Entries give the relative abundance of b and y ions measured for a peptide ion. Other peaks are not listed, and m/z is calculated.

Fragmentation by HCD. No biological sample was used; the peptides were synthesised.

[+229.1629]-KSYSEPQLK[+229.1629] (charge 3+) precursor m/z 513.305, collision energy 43
	(245.184, 10) (y2^2)
	(348.200, 10) (b4^2)
	(357.739, 170) (y4^2)
	(376.276, 969) (y1)
	(445.297, 460) (b2)
	(489.360, 999) (y2)
	(608.361, 210) (b3)
	(617.418, 320) (y3)
	(695.393, 210) (b4)
	(714.471, 320) (y4)
	(824.435, 200) (b5)

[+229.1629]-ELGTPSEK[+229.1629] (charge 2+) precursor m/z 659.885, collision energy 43
	(345.205, 10) (y4^2)
	(359.213, 999) (b1)
	(376.276, 460) (y1)
	(472.297, 320) (b2)
	(505.318, 150) (y2)
	(529.318, 500) (b3)
	(592.350, 120) (y3)
	(630.366, 440) (b4)
	(689.403, 949) (y4)
	(790.451, 80) (y5)
	(814.451, 50) (b6)
	(847.472, 190) (y6)
	(943.493, 60) (b7)
	(960.556, 150) (y7)

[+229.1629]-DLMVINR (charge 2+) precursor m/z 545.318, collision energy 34
	(175.119, 999) (y1)
	(289.162, 20) (y2)
	(345.197, 120) (b1)
	(402.246, 10) (y3)
	(458.281, 60) (b2)
	(501.314, 20) (y4)
	(589.322, 160) (b3)
	(632.355, 30) (y5)
	(688.390, 180) (b4)
	(745.439, 80) (y6)
	(801.474, 70) (b5)